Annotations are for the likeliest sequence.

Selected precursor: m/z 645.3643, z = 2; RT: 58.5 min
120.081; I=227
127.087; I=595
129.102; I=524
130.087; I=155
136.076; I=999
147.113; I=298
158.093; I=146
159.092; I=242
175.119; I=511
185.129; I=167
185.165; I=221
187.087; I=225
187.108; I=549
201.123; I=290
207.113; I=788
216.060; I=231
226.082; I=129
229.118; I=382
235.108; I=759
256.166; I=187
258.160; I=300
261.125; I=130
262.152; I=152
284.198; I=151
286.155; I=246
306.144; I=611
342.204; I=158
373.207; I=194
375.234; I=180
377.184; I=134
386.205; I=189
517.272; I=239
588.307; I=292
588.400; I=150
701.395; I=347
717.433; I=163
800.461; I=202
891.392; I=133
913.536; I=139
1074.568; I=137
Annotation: {"y(1) +K": 147.113, "y(4) +NQQ": 517.272, "y(5) +A": 588.307, "y(6) +L": 701.395, "y(7) +V": 800.461, "y(8) +L": 913.536, "b(2) +AY": 235.108, "b(3) +A": 306.144, "b(4) +A": 377.184, "y(1)-H2O": 129.102, "y(1)-NH3": 130.087, "y(3)-NH3": 386.205, "a(2)": 207.113, "internal-AL": 185.129, "internal-AAL": 256.166, "internal-ALV": 284.198, "imm Y": 136.076}
Best hit: AYAALVLANQQK
Confidence: near certain
Other contenders: none found
PTMs: none | Monoisotopic mass: 1288.7139 Da | Mass error: +0.1 ppm | Intensity explained: 52% | Bond coverage: 8 of 11 | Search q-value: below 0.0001 | Organism: Proteus mirabilis | Precursor neutral mass: 1288.714 Da | Order not fixed by the main ion series: A1-Y2, N9-Q11

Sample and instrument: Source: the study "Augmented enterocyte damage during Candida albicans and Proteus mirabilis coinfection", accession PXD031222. Species listed for the study: Candida albicans and Proteus mirabilis HI4320. Conditions of this sample: strain: HI4320; medium: KBM cell culture medium; treatment: none (unconditioned medium); time: 5 h. The digesting enzyme was trypsin. Spectra from Q Exactive HF.